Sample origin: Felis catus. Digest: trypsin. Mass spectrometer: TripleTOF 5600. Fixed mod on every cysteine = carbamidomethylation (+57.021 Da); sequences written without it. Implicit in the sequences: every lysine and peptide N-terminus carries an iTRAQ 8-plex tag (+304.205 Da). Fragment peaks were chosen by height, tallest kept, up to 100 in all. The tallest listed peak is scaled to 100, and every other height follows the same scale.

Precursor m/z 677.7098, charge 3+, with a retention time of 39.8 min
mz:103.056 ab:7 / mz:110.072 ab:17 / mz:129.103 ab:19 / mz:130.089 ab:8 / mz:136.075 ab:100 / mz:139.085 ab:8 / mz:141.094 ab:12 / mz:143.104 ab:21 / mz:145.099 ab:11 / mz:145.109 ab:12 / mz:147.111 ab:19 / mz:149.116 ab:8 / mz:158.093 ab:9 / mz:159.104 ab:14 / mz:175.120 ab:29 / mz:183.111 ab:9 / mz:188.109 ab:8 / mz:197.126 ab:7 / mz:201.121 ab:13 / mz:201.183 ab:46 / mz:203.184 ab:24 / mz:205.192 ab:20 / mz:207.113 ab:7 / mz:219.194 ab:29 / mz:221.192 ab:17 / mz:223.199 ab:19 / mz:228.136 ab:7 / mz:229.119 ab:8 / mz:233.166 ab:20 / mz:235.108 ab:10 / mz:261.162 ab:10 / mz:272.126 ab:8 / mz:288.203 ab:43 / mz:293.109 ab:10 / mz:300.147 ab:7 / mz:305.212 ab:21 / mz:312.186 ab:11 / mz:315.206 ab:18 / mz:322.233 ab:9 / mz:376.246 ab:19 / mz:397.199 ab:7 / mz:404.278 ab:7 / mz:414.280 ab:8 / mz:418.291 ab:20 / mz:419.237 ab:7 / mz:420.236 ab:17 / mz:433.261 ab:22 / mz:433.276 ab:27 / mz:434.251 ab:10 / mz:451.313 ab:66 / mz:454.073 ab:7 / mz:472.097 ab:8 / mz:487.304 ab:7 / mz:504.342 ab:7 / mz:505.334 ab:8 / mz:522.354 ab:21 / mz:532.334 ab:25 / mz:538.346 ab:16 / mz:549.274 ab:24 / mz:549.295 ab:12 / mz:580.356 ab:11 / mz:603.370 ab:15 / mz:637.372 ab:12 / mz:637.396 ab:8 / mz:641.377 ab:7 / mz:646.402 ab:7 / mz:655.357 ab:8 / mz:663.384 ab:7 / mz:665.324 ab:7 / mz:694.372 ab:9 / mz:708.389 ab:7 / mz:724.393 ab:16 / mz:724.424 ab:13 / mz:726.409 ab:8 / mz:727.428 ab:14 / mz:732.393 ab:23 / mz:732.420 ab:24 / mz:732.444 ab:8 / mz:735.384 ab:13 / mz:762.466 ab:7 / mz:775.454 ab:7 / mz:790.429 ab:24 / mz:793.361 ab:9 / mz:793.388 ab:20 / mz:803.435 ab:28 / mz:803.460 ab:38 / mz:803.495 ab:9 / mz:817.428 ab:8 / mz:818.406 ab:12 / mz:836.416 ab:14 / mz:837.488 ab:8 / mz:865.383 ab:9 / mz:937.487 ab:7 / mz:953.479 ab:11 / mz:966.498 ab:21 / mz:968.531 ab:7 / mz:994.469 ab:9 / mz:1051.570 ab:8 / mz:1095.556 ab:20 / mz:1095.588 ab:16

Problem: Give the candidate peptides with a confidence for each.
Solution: QVAEAYEVLSDAK
Estimated probability: 0.99

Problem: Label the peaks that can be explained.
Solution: 136.075 [imm. Y], 305.212 [whole tag], 433.276 [b1], 451.313 [y1], 504.342 [a2], 505.334 [y2-NH3], 522.354 [y2], 532.334 [b2], 603.370 [b3], 637.372 [y3], 724.424 [y4], 732.420 [b4], 775.454 [a5], 803.460 [b5], 837.488 [y5], 966.498 [b6], 1095.556 [b7]

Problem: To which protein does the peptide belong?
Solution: J domain-containing protein (DNAJB6, A0ABI7VRL3), residues 48 to 60.

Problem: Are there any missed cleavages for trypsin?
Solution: There are none.

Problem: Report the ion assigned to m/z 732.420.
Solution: The annotation at m/z 732.420 is b4, which stands for the first 4 residues (QVAE), charge 1+.